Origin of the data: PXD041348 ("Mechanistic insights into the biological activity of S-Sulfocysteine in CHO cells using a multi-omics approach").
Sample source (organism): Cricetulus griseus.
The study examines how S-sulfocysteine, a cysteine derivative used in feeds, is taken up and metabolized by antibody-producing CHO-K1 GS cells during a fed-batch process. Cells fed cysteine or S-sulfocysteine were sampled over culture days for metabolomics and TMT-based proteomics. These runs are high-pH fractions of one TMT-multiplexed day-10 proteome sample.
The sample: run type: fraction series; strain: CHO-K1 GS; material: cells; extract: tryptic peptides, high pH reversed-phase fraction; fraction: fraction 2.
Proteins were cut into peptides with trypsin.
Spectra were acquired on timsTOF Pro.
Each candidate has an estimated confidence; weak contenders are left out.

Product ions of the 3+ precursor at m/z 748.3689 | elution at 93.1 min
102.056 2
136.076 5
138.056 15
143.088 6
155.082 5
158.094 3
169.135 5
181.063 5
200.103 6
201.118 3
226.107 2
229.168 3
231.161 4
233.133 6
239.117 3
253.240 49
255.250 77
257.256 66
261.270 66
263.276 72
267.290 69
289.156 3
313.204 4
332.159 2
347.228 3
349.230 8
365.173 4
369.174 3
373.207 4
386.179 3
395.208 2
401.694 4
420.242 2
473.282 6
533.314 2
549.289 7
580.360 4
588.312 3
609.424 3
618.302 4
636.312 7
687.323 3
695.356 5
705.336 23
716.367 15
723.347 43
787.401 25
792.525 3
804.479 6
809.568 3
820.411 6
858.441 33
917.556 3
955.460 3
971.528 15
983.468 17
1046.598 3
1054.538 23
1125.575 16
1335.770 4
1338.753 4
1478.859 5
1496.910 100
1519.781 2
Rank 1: [+304.2071]-DESSPYAAM[+15.9949]LAAQDVAQR (very strong, 99%)
Modified residues: a TMTpro tag on the N-terminus and oxidation on M9 | Precursor mass error: -0.5 ppm | Intensity explained: 25% | Bond coverage: 12 of 17 | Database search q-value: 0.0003 | Precursor neutral mass: 2242.085 Da
Matched peaks: imm(E) at 102.06, imm(Y) at 136.08, y(1)-NH3 at 158.09, int. PYA at 332.16, b(1) at 420.24, y(4) at 473.28, b(2) at 549.29, y(5) at 588.31, b(3)-H2O at 618.30, b(3) at 636.31, a(4) at 695.36, b(4)-H2O at 705.34, y(6) at 716.37, b(4) at 723.35, y(7) at 787.40, b(5) at 820.41, y(8) at 858.44, y(9) at 971.53, b(6) at 983.47